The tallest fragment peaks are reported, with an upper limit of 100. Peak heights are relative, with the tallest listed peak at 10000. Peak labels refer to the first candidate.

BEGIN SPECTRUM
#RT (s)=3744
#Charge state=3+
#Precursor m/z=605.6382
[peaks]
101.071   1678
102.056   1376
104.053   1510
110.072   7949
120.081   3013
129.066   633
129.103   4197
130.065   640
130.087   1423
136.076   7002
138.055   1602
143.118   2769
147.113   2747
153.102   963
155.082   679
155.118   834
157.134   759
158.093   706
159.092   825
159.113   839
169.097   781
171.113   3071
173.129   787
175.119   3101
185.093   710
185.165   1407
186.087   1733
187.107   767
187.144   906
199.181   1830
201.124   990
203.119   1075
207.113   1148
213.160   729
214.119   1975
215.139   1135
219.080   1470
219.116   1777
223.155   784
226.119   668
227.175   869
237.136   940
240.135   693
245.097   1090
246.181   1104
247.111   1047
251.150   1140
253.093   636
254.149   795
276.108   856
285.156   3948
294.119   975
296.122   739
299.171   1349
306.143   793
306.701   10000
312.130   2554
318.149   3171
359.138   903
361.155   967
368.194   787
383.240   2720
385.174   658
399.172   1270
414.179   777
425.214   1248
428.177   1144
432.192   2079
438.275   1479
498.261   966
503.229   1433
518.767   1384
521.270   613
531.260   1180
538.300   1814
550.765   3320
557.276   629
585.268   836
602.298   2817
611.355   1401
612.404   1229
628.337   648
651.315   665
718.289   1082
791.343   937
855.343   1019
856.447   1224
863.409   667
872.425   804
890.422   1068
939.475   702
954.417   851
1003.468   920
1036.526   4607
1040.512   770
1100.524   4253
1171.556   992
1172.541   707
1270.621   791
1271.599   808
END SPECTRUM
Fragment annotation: y1 147.113; y2 246.181; y3 383.240; y5 611.355; y7 872.425; y8 1003.468; y9 1100.524; y9²⁺ 550.765; b2 171.113; b3 318.149; b5 531.260; b6 602.298; y1-H2O 129.103; y1-NH3 130.087; y8-CH4SO 939.475; y9-CH4SO 1036.526; y9-CH4SO²⁺ 518.767; b2-H2O 153.102; b3-CH4SO 254.149; b6-CH4SO 538.300; b6-NH3 585.268; a2 143.118; int(VNA) 285.156; int(NAI) 299.171; int(M(+15.99)VN) 361.155; int(AM(+15.99)VN) 432.192; int(PMNM(+15.99)LD) 718.289; immonium M 104.053; immonium H 110.072
Peptide: VAM(+15.99)VNAIPMNM(+15.99)LDHVK - moderate or VAM(+15.99)VNAIPM(+15.99)NMLDHVK - very weak
These differ only in where the modification sits.
Protein's organism: Drosophila melanogaster

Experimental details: Sample source (organism): Drosophila melanogaster. The sample was digested using trypsin. Recorded with HCD fragmentation (instrument: Q Exactive).